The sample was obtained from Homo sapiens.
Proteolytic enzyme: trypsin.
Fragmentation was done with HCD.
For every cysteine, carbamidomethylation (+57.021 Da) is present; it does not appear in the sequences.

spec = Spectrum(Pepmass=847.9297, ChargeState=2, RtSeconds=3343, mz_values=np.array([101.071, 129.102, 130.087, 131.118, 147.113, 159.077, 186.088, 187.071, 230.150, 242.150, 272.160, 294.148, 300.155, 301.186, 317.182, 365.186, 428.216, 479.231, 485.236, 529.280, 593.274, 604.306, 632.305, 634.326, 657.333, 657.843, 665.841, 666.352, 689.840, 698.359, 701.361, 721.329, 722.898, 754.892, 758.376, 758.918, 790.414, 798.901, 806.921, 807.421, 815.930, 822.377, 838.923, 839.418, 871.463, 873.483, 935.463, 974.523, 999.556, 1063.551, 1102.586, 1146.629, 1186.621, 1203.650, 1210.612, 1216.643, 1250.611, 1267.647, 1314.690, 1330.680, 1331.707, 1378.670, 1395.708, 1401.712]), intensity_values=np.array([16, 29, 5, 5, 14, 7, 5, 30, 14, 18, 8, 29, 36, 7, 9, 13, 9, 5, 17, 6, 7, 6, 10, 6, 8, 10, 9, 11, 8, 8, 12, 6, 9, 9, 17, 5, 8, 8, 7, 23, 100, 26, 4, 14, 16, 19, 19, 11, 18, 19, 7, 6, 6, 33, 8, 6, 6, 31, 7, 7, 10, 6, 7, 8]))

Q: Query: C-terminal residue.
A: It is lysine (K).

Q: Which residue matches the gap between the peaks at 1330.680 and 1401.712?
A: The spacing comes out at 71.032. That corresponds to alanine (A), residue mass 71.037.

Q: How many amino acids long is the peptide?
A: Residues: 15.

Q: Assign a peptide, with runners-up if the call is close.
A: DALQGFKITQNNAM[+15.9949]K (confidence 99%)

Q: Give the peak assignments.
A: 147.113 [y1], 294.148 [y2], 365.186 [y3], 479.231 [y4], 593.274 [y5], 721.329 [y6], 822.377 [y7], 935.463 [y8], 1063.551 [y9], 1210.612 [y10], 1267.647 [y11], 634.326 [y11 2+], 1395.708 [y12], 698.359 [y12 2+], 754.892 [y13 2+], 790.414 [y14 2+], 187.071 [b2], 300.155 [b3], 428.216 [b4], 485.236 [b5], 632.305 [b6], 873.483 [b8], 974.523 [b9], 1102.586 [b10], 1216.643 [b11], 1330.680 [b12], 665.841 [b12 2+], 1401.712 [b13], 701.361 [b13 2+], 129.102 [y1-H2O], 130.087 [y1-NH3], 230.150 [y2-CH4SO], 301.186 [y3-CH4SO], 758.376 [y7-CH4SO], 871.463 [y8-CH4SO], 999.556 [y9-CH4SO], 1146.629 [y10-CH4SO], 1203.650 [y11-CH4SO], 1250.611 [y11-NH3], 1331.707 [y12-CH4SO], 1378.670 [y12-NH3], 666.352 [y12-CH4SO 2+], 689.840 [y12-NH3 2+], 722.898 [y13-CH4SO 2+], 657.333 [b12-NH3 2+], 159.077 [a2], 272.160 [a3], 604.306 [a6], 815.930 [precursor-CH4SO 2+], 838.923 [precursor-H2O 2+], 839.418 [precursor-NH3 2+], 186.088 [int QG], 242.150 [int LQ], 101.071 [imm. Q]

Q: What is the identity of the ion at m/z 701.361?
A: The peak at m/z 701.361 is b13 2+: the first 13 residues (DALQGFKITQNNA), charge 2+.